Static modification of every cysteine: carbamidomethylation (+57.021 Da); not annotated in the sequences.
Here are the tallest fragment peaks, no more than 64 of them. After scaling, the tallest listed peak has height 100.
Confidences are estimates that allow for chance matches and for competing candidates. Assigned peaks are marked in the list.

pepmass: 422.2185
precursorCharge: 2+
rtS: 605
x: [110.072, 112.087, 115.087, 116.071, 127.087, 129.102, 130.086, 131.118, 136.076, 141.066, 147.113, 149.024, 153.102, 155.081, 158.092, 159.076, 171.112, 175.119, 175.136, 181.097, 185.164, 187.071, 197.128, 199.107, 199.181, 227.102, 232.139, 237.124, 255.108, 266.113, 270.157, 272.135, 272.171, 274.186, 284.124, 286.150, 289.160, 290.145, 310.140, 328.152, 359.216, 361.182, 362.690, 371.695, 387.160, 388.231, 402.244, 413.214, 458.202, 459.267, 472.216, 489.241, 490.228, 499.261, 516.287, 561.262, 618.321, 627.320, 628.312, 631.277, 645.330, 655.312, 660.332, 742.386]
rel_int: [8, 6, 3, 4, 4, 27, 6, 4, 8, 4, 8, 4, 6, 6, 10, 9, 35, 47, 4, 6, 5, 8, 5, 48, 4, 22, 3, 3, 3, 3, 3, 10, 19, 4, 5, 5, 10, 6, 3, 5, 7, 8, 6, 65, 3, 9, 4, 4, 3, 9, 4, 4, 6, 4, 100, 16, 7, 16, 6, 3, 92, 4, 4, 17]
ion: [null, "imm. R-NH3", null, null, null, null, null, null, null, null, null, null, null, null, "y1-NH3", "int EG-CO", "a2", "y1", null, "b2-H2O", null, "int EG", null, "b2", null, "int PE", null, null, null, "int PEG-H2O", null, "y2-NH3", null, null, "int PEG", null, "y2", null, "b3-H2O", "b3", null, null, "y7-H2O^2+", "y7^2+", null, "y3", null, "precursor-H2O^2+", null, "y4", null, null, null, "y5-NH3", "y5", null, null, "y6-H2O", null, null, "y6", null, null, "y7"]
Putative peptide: TPEGAVNR (99%)
Modified residues: none | Molecular formula: C34H58N12O13 | Theoretical neutral mass: 842.4246 Da | Explained intensity: 70% | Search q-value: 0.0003 | Neutral mass: 842.422 Da | Order taken from the database: none

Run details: enzyme=trypsin. Instrument: Q Exactive, HCD.